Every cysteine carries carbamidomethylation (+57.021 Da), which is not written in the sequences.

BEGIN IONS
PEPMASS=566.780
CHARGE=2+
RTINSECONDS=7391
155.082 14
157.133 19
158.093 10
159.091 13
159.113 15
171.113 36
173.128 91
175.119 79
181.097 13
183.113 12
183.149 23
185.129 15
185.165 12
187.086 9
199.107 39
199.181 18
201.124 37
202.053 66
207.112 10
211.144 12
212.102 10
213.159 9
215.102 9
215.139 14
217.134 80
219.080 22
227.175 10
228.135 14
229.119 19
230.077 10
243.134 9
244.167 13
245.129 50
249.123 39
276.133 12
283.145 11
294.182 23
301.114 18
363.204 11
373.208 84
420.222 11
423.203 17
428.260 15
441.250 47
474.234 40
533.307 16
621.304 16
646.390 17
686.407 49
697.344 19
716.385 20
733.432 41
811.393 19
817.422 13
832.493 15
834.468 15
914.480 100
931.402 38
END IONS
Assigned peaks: 914.480 y7, 441.250 y3, 294.182 y2, 219.080 b2, 716.385 y5, 155.082 b2-CH4SO, 817.422 y6
Peptide candidates:
1. AM[Oxidation]PTFQFFK	highly likely
Modifications: oxidation on M2
Elemental formula: C55H77N11O13S
Calculated monoisotopic mass: 1131.5423 Da
Matched intensity: 16%
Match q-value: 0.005
Protein: Thioredoxin (THAPSDRAFT_41697, B8C830)
Position in protein: 73-81
Stretches of unproven order: A1-M2, F5-Q6, F8-K9

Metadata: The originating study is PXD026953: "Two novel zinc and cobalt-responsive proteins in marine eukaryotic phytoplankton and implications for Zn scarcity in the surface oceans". Sample details: organism: Thalassiosira pseudonana; strain: CCMP1335; material: whole cells; treatment: cobalt added (no zinc); time: log phase; medium: EDTA-buffered trace metal seawater medium. The proteins had been digested by trypsin. Tandem mass spectra were obtained on Q Exactive.